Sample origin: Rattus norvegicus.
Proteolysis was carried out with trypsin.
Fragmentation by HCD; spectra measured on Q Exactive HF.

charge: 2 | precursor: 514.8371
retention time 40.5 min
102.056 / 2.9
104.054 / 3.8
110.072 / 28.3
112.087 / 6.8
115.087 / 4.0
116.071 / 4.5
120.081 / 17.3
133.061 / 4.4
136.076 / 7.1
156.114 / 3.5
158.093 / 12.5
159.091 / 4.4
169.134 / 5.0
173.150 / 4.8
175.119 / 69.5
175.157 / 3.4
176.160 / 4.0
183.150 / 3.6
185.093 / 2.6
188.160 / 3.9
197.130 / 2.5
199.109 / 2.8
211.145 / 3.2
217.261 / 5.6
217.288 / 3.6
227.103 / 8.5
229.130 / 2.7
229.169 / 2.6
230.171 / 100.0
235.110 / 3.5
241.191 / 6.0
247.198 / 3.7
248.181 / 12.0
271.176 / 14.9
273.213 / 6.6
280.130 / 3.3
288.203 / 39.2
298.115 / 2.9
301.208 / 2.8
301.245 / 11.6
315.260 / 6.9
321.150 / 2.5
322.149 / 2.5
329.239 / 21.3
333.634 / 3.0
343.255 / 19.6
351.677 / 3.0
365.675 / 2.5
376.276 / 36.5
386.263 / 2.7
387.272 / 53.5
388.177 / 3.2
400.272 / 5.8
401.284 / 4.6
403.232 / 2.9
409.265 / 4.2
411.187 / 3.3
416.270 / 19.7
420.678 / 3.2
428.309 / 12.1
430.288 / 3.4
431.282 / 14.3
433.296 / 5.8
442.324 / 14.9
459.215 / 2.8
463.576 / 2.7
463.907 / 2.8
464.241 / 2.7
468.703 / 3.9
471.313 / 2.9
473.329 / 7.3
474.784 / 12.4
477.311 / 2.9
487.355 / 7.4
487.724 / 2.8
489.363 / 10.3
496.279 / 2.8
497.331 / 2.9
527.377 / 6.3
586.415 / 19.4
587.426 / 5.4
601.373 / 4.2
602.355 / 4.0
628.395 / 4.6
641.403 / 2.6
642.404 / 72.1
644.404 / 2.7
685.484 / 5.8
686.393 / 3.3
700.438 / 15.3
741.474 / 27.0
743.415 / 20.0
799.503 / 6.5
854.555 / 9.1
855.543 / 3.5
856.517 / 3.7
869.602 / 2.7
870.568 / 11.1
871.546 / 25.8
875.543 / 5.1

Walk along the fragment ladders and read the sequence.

Since the precursor at m/z 514.8371 has charge 2+, its neutral mass is 1027.660 Da.

y series read C-terminus first; origin at water plus a proton (19.018):
y1 175.119: +156.101 = R
y2 288.203: +113.084 = L/I
y3 387.272: +99.069 = V
y5 601.373: +214.101 = maybe D + V; order not shown
y6 700.438: +99.065 = V
Subtract the last y ion from the whole peptide (MH+): 328.23 = V with the terminal +229.16

b ladder, starting at 1.007 for a proton, read from the N-terminus:
b1 329.239: +328.232 = V with the terminal +229.16
b2 428.309: +99.070 = V
b3 527.377: +99.068 = V
b4 642.404: +115.027 = D
b5 741.474: +99.070 = V
b6 854.555: +113.081 = L/I
Last b -> MH+ - H2O (whole peptide): 156.10 = R

The peptide in the match is (tmt)-VVVDVLR, at 1027.659 Da by calculation. The steps do not tell L from I, so the letters chosen there are not shown by the ladders.

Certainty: secure
Interpreted peaks:
230.17,tag ion
642.40,b4
175.12,y1
387.27,y3
288.20,y2
741.47,b5
329.24,b1
700.44,y6
271.18,y2-NH3
158.09,y1-NH3
428.31,b2
301.25,a1
854.56,b6
112.09,R-NH3 immonium
527.38,b3
601.37,y5